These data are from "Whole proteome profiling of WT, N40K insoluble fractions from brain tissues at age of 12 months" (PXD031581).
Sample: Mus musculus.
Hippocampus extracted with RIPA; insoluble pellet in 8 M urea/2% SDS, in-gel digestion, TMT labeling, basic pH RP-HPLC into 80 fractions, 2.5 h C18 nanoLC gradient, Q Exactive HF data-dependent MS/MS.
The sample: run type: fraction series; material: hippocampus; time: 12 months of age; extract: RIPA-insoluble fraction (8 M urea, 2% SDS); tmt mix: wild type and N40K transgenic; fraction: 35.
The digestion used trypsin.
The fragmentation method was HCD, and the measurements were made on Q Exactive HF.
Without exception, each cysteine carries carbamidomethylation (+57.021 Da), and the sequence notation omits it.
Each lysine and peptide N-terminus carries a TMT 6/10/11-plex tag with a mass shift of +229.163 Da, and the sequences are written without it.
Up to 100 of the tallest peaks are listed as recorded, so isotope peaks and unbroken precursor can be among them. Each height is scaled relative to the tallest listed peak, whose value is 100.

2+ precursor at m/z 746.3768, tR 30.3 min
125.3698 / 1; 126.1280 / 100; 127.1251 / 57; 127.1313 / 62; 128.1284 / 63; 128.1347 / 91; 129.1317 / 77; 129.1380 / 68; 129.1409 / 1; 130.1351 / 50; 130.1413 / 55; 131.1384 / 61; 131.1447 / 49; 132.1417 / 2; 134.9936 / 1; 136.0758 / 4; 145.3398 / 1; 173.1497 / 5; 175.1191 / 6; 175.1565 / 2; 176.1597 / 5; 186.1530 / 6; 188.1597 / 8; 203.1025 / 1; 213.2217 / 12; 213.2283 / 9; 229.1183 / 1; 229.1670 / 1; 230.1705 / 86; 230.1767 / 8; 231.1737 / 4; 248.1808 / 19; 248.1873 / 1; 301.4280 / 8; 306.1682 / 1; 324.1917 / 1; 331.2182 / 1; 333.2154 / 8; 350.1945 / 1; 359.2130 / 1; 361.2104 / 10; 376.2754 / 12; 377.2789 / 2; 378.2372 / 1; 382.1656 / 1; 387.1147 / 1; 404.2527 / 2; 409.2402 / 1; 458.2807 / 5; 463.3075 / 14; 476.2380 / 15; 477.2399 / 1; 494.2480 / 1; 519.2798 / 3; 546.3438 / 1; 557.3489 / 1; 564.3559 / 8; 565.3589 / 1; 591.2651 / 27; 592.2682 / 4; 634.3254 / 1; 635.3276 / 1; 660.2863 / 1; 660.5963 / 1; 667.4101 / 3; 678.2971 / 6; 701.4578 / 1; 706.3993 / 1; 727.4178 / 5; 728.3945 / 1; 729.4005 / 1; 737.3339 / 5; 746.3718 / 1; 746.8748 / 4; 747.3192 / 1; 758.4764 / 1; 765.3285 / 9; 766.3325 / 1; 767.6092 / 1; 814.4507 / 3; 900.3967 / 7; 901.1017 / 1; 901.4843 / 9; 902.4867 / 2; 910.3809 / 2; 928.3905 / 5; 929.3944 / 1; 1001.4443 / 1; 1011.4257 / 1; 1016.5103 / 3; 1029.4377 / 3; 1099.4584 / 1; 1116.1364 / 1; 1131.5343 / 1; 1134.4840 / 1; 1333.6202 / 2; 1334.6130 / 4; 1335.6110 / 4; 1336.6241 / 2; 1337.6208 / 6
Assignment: MDDSSYTSK [near certain]
Modifications: only the fixed ones
Elemental formula: C57[13C]8H104N12[15N]2O23S
Monoisotopic mass: 1490.7329 Da
Precursor mass error: +4.1 ppm
Backbone bonds with an ion: 8 of 8
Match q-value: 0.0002
Protein's organism: Mus musculus
Precursor neutral mass: 1490.739 Da
Interpreted peaks: y1 376.2754, y2 463.3075, y3 564.3559, y4 727.4178, y5 814.4507, y6 901.4843, y7 1016.5103, y8 1131.5343, b1 361.2104, b2 476.2380, b3 591.2651, b4 678.2971, b5 765.3285, b6 928.3905, b7 1029.4377, y3-H2O 546.3438, b4-H2O 660.2863, b6-H2O 910.3809, b7-H2O 1011.4257, a1 333.2154, a5 737.3339, a6 900.3967, a7 1001.4443, prec^2+ 746.3718, imm. Y 136.0758, whole tag 230.1705, reporter ion 126.1280, reporter ion 127.1251, reporter ion 127.1313, reporter ion 128.1284, reporter ion 128.1347, reporter ion 129.1317, reporter ion 129.1380, reporter ion 129.1409, reporter ion 130.1351, reporter ion 130.1413, reporter ion 131.1384, reporter ion 131.1447, reporter ion isotope 132.1417, whole tag isotope 231.1737, y1 isotope 377.2789, b2 isotope 477.2399, y3 isotope 565.3589, b3 isotope 592.2682, b5 isotope 766.3325, y6 isotope 902.4867, b6 isotope 929.3944